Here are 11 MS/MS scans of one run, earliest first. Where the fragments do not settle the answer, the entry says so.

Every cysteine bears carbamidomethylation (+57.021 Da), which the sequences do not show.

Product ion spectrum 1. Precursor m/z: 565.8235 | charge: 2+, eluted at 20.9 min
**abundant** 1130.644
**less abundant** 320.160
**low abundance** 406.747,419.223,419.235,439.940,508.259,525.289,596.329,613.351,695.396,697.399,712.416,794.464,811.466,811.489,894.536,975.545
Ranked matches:
#1 GYVVVAPNRR, fairly confident, 90%
Peak assignments:
ion	m/z
y5	613.351
y6 +V	712.416
y7 +V	811.489
b3 +GYV	320.160
b4 +V	419.223
y4-17	525.289
y5-17	596.329
y6-17	695.396
y7-17	794.464
prec	1130.644

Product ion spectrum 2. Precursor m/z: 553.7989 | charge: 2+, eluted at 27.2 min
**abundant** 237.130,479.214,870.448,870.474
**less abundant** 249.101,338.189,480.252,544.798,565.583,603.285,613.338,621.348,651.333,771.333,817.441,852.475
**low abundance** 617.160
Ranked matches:
#1 VHPEQLIDR, fairly confident, 90%
Peak assignments:
ion	m/z
y7	870.474
b2 +VH	237.130
b7	817.441
prec-18^2+	544.798

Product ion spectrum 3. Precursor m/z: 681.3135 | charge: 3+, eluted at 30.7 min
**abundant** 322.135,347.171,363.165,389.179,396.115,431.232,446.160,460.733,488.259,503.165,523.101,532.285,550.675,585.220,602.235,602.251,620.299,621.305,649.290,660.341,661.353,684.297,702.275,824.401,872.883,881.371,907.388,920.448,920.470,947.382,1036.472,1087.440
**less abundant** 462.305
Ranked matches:
#1 ASYAQVGNDTDPYQTQQR, fairly confident, 90%
Peak assignments:
ion	m/z
y3 +QQR	431.232
y4 +T	532.285
y5 +Q	660.341
y7 +PY	920.448
y7^2+	460.733
b3 +ASY	322.135
b6 +AQV	620.299
int. YAQ	363.165
int. PYQ	389.179

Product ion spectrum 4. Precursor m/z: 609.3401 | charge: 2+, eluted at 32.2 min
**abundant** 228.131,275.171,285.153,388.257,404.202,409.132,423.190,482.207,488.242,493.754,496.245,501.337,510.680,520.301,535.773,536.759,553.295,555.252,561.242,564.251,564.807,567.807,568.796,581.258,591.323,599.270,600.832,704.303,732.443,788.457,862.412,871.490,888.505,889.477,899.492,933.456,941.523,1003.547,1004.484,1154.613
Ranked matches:
#1 LTNTGETILQK, confident, 99%
Peak assignments:
ion	m/z
y2 +QK	275.171
y3 +L	388.257
y4 +I	501.337
y7 +GET	788.457
y9 +NT	1003.547
y8-18	871.490
y9-17^2+	493.754
b6-17	599.270
prec-17^2+	600.832

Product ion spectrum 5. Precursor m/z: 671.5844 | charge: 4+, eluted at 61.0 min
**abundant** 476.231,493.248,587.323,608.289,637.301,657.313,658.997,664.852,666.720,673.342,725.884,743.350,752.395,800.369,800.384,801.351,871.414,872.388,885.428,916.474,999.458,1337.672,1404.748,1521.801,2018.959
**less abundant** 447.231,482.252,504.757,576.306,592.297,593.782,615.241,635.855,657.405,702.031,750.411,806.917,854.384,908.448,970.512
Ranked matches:
#1 VTKKPYETFGGEIAYQAGSYGFNR, fairly confident, 90%
Peak assignments:
ion	m/z
y4	493.248
y6 +SY	743.350
y7 +G	800.369
y8 +A	871.414
y9 +Q	999.458
b10^2+	576.306
b12 +GE	1337.672
b13^2+ +I	725.884
b14 +A	1521.801
y4-17	476.231
y8-17	854.384
y11-18^2+	608.289
b14-18^2+	752.395

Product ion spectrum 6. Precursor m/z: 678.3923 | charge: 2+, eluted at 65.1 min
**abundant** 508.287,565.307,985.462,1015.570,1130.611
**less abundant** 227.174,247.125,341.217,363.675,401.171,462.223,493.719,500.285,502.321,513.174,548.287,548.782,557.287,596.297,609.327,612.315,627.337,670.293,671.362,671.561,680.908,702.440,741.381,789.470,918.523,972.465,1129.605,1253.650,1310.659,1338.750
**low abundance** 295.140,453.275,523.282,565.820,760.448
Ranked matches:
#1 ILNPESSLILEK, confident, 99%
Peak assignments:
ion	m/z
y4	502.321
y6 +SL	702.440
y7 +S	789.470
y8 +E	918.523
y9 +P	1015.570
y9^2+	508.287
y10 +N	1129.605
y10^2+	565.307
b2 +IL	227.174
b3 +N	341.217
b7	741.381
int. PESSLI	627.337
y10 isotope	1130.611

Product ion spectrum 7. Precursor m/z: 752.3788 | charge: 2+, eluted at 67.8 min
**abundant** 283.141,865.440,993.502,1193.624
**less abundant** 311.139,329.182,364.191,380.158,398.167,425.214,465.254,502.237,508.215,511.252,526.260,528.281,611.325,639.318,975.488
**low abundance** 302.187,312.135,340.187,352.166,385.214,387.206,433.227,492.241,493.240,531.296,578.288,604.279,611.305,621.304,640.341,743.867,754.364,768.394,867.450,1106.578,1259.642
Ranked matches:
#1 YFSLQPELTYSR, leaning, 80%
#2 YFSLQPEITYSR, doubtful, 15%
The sequence fits with Ile and with Leu.
Peak assignments for the leading candidate:
ion	m/z
y3 +YSR	425.214
y4 +T	526.260
y6 +EL	768.394
y7 +P	865.440
y7^2+	433.227
y8 +Q	993.502
y9 +L	1106.578
y10 +S	1193.624
b2 +YF	311.139
b3 +S	398.167
b4 +L	511.252
b5 +Q	639.318
y8-18	975.488
b3-18	380.158
b4-18	493.240
b5-18	621.304
a2	283.141
prec-17^2+	743.867
int. SLQ	329.182
int. PEL	340.187

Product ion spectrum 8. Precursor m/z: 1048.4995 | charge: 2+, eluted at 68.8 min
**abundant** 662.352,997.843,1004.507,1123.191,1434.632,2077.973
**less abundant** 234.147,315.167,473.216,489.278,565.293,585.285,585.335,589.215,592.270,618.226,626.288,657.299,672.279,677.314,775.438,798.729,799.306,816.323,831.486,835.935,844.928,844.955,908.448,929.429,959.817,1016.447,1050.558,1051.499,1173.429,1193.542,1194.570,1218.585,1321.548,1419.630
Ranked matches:
#1 IENTDENYNDIIPPFSSK, fairly confident, 90%
Peak assignments:
ion	m/z
y2 +SK	234.147
y5 +PFS	565.293
y6 +P	662.352
y7 +I	775.438
b7	816.323
b11	1321.548
b12 +I	1434.632
b7-17	799.306

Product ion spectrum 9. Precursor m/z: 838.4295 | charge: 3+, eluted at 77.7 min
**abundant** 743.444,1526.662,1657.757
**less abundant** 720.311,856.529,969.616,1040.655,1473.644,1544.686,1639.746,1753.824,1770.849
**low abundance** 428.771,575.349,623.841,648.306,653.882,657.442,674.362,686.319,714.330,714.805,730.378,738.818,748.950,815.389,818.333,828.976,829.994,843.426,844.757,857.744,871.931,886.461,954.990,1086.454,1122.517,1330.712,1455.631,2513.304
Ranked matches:
#1 TLVFNHDSWDNGSAIIPAPAFLK, tentative, 60%
Peak assignments:
ion	m/z
y5	575.349
y7 +PA	743.444
y8 +I	856.529
y8^2+	428.771
y9 +I	969.616
y10 +A	1040.655
b13	1473.644
b14 +A	1544.686
b15 +I	1657.757
b16 +I	1770.849
b13-18	1455.631
b14-18	1526.662
b15-18	1639.746
b16-17	1753.824
prec	2513.304

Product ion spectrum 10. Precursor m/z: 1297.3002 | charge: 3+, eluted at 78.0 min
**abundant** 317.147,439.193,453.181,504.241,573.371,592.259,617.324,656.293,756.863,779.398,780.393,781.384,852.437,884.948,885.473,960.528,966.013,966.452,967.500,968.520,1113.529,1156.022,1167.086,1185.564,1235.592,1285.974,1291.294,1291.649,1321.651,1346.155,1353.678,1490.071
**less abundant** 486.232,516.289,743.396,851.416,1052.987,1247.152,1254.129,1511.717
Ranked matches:
#1 FAPLSVTNTVNGANVVTTYTEAQQQAAFDAYINQDK, tentative, 60%
Peak assignments:
ion	m/z
y4	504.241
y5 +I	617.324
y6 +Y	780.393
y7 +A	851.416
y8 +D	966.452
y9 +F	1113.529
y13	1511.717
b5	516.289
y4-18	486.232
prec-18^3+	1291.294
prec-17^3+	1291.649
int. TNT	317.147

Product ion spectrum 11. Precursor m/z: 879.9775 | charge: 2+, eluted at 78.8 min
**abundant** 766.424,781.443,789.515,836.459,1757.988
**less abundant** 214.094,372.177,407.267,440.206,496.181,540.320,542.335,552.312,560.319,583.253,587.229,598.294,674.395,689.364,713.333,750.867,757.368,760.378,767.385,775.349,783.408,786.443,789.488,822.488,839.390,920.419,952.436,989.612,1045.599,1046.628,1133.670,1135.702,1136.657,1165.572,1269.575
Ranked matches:
#1 IDPNWSGSIPATLFIK, fairly confident, 90%
Peak assignments:
ion	m/z
y3 +FIK	407.267
y7	789.488
y9 +SI	989.612
y10 +G	1046.628
y11 +S	1133.670
b4	440.206
b6 +WS	713.333
b9-18	952.436

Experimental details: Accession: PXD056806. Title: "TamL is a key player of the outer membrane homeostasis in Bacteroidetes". The specimen is from Flavobacterium johnsoniae. The sample: medium: CYE medium. Protein digestion was performed with trypsin. Spectra from timsTOF Pro.